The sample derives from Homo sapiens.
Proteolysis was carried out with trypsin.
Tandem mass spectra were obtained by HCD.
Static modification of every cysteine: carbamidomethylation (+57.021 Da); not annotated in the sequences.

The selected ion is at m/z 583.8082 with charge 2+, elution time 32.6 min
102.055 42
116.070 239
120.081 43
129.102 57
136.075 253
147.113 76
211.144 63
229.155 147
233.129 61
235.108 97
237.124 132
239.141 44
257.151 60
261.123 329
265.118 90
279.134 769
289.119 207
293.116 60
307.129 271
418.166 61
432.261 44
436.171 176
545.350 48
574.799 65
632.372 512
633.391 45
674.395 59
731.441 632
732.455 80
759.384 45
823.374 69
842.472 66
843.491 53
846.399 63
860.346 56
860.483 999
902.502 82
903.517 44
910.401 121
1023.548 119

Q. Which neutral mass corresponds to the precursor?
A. Result 1165.602 Da; calc: (m/z − 1.00728) × 2.

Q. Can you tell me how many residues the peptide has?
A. It has 9 residues.

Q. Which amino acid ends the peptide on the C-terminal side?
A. Residue: lysine (K).

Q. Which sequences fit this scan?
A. [Acetyl]-TYEVSLREK
Confidence: confident

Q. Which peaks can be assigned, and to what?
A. y7 at 860.483, a2 at 279.134, y6 at 731.441, y5 at 632.372, b2 at 307.129, immonium Y at 136.075, a1 at 116.070, b2-H2O at 289.119, b3 at 436.171, y8 at 1023.548, int YE-CO at 265.118, y1 at 147.113, y7-H2O at 842.472, precursor-H2O++ at 574.799, int YE at 293.116, y1-H2O at 129.102, y3 at 432.261, immonium E at 102.055

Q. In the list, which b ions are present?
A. b2 and b3.

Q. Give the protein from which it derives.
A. DNA damage-binding protein 1 (DDB1, Q16531), residues 192 to 200.

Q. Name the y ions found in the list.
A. y1, y3, y5, y6, y7 and y8.

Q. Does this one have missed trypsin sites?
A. 1 left uncut: after R7.